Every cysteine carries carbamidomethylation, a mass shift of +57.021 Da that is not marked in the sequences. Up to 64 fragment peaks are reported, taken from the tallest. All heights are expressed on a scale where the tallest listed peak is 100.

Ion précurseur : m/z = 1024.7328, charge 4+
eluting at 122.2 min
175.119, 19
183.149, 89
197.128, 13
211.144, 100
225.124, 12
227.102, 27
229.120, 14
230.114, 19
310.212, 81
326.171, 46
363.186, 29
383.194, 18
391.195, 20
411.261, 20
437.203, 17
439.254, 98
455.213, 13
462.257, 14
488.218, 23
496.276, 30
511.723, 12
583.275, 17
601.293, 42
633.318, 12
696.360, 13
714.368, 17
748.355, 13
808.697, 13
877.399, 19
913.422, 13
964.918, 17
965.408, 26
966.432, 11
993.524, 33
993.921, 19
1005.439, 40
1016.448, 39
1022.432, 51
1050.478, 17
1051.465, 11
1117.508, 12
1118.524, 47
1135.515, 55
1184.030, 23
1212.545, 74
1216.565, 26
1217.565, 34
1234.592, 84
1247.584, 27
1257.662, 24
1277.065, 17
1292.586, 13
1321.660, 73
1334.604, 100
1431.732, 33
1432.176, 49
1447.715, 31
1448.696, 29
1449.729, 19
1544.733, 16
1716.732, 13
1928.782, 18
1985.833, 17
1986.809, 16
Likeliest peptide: none found
Neutral mass: 4094.902 Da

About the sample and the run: In terms of species, the sample is from Rattus norvegicus. Sample details: strain: Sprague-Dawley; material: liver; treatment: none (standard diet alone); dose: 0 mg/kg body weight; medium: standard diet; time: 12 weeks. Digestion protease: trypsin. Peptides were fragmented with HCD and the spectra were recorded on Q Exactive.